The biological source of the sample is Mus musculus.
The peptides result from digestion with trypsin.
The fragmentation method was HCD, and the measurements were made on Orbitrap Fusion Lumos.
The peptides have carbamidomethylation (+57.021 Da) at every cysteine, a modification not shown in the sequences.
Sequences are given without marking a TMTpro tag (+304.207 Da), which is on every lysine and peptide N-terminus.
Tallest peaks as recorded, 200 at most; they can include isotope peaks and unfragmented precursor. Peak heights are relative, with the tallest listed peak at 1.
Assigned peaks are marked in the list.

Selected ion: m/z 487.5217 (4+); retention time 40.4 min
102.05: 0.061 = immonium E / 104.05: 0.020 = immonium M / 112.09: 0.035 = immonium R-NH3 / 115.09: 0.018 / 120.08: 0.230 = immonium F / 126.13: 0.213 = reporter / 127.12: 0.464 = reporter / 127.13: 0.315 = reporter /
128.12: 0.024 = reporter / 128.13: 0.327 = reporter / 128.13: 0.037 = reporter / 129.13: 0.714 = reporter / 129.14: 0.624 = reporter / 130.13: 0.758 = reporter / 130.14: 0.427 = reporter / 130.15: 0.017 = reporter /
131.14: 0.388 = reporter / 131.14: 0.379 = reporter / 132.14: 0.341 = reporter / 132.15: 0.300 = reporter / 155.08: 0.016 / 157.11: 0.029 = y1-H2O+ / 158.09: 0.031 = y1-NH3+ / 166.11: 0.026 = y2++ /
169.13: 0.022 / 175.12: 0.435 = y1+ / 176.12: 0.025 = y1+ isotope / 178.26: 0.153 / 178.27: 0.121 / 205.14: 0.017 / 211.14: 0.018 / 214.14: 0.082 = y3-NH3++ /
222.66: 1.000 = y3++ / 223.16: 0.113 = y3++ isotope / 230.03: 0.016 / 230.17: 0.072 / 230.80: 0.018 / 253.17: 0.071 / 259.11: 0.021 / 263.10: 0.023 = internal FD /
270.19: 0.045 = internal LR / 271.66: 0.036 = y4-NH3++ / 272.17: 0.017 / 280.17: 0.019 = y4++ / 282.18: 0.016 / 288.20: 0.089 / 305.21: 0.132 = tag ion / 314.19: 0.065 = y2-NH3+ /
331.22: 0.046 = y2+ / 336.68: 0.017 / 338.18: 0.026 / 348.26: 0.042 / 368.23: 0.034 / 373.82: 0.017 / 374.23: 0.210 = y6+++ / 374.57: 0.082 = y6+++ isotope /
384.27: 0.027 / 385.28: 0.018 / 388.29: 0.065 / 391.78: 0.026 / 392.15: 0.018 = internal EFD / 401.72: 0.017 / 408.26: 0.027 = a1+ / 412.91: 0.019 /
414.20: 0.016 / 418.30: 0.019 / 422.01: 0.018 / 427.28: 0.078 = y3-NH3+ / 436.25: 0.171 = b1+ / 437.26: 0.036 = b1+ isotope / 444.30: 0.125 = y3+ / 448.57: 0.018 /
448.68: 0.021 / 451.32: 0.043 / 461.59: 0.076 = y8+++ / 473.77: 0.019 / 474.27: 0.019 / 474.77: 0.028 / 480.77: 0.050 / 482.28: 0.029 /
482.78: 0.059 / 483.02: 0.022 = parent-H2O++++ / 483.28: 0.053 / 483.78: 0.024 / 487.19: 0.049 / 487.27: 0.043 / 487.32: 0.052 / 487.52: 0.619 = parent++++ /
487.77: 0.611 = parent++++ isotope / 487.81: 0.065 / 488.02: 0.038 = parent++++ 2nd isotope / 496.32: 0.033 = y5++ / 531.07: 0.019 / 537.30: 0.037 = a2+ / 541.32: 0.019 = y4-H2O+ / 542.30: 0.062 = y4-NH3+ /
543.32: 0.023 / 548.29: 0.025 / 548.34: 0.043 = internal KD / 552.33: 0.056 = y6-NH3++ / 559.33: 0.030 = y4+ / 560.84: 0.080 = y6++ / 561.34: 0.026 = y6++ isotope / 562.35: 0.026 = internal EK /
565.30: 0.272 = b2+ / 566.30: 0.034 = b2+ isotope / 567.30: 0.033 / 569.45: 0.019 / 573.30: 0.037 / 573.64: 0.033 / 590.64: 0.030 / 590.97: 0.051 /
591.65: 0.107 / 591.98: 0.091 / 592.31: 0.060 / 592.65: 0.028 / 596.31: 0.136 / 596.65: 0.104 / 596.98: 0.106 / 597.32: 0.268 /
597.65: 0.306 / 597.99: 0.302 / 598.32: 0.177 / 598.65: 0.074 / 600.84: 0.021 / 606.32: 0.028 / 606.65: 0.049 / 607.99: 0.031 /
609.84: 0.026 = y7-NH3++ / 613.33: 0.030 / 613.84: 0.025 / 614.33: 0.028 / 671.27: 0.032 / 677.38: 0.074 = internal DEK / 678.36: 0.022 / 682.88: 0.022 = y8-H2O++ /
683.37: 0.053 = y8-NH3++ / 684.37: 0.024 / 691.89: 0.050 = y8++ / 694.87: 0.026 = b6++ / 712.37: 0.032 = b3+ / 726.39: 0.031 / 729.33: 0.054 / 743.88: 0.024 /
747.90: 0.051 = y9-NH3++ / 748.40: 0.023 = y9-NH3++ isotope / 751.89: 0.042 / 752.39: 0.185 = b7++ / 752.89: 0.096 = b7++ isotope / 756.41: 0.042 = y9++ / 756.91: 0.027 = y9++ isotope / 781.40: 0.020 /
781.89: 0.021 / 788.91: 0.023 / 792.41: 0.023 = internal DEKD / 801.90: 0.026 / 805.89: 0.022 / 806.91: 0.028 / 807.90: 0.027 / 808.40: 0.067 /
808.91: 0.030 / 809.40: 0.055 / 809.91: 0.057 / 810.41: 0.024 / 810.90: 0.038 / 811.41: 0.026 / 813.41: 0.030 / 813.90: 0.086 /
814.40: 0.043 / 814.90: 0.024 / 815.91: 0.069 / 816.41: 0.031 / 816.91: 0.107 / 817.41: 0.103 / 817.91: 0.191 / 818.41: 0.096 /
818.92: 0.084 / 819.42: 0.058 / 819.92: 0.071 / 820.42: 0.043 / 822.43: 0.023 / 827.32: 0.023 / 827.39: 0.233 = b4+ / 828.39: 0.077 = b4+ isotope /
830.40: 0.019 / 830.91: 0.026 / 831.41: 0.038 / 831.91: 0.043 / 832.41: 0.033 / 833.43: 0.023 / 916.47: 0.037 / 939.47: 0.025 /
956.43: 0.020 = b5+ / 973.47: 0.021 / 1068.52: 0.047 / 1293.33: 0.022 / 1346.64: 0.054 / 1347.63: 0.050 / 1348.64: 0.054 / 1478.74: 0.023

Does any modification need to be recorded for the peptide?
The answer is no.

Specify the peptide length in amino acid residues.
Its length is 10 residues.

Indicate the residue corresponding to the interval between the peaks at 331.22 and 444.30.
Here the gap is 113.08, a match for leucine or isoleucine (L/I) with its residue mass of 113.08.

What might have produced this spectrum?
MEFDEKDLRR (near certain, 99%)

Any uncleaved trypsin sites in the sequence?
2 found, after K6 and R9.

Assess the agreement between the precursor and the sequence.
A theoretical m/z of 487.5208 puts the error at +1.9 ppm.

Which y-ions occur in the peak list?
y1, y2, y3, y4, y5, y6, y8 and y9.